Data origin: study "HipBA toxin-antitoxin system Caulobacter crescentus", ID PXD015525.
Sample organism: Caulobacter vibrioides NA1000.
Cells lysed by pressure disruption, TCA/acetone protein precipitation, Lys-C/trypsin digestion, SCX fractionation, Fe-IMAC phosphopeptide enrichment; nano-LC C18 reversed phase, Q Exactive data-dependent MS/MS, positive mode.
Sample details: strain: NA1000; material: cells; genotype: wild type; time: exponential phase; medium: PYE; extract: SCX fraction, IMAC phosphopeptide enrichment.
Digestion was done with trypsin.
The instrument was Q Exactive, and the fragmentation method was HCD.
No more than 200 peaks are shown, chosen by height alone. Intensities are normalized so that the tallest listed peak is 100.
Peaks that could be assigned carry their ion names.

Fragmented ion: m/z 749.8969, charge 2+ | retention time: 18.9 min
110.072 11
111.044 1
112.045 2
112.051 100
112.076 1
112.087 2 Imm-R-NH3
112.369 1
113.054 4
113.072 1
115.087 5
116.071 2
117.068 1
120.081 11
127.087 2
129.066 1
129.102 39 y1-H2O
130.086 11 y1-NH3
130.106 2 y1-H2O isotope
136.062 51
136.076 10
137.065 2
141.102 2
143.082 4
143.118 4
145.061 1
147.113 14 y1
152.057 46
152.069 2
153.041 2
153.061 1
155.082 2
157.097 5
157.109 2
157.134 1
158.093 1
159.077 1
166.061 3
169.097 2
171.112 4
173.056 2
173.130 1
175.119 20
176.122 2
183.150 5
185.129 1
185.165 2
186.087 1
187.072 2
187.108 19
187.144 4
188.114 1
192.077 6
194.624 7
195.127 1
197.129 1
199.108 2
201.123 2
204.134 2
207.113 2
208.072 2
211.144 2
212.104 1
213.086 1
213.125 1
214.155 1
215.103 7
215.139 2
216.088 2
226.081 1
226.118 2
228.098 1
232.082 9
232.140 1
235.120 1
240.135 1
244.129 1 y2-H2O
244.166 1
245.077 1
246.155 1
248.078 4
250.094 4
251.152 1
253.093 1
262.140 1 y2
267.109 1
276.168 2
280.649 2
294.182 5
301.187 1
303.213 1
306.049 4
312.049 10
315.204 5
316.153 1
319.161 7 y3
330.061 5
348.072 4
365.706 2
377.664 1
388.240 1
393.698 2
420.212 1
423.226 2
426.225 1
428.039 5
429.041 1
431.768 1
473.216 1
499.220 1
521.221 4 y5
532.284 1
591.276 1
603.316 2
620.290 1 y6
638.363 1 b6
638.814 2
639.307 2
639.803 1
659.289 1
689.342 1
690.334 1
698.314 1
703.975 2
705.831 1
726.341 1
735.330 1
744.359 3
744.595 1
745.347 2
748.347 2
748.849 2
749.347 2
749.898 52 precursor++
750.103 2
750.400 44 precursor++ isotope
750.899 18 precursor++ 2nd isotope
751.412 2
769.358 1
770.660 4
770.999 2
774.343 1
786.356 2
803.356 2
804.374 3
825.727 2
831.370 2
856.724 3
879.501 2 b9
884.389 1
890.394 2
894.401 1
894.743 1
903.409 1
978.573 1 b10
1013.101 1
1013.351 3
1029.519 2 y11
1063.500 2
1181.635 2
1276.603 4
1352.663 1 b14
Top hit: AREIPAIGAVSDGDK
ID confidence: 90%
Theoretical neutral mass: 1497.7787 Da
Precursor mass error: +0.4 ppm
Intensity explained: 27%
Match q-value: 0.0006
From protein: Dihydrolipoyl dehydrogenase (CCNA_01805, A0A0H3C955)
Taxon: Caulobacter vibrioides
Observed mass: 1497.779 Da